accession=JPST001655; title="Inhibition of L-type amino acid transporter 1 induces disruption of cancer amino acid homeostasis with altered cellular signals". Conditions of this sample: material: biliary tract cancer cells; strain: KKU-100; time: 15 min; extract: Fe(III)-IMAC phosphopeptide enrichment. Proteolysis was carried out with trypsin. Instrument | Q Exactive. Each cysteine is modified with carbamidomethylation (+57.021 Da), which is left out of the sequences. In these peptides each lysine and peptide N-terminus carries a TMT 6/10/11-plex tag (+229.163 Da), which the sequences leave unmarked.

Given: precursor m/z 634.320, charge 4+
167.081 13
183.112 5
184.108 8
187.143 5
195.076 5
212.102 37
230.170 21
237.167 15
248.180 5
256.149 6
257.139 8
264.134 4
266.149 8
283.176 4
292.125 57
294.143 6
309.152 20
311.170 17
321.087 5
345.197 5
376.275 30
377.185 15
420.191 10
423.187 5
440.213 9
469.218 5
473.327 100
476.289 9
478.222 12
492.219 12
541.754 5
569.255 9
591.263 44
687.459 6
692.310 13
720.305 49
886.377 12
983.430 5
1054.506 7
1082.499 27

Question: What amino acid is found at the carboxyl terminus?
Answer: K = lysine.

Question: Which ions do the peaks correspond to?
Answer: int. PN-CO (184.108) | int. PN (212.102) | tag ion (230.170) | y2^2 (237.167) | int. VPN (311.170) | b1 (345.197) | y1 (376.275) | int. PNVE (440.213) | y2 (473.327) | int. PNVEE (569.255) | b3 (591.263) | y4 (687.459) | a4 (692.310) | b4 (720.305) | b6-H3PO4 (886.377) | b7-H3PO4 (983.430) | b8-H3PO4 (1082.499)

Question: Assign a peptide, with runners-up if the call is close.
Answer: DMDEPS(ph)PVPNVEEVTLPK
Certainty: high
Runners-up: none close

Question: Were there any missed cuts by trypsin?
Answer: Missed cleavages: none.

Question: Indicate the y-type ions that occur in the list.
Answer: y1, y2 and y4.

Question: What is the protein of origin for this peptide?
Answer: SWI/SNF complex subunit SMARCC2 (SMARCC2, Q8TAQ2), residues 342 to 359.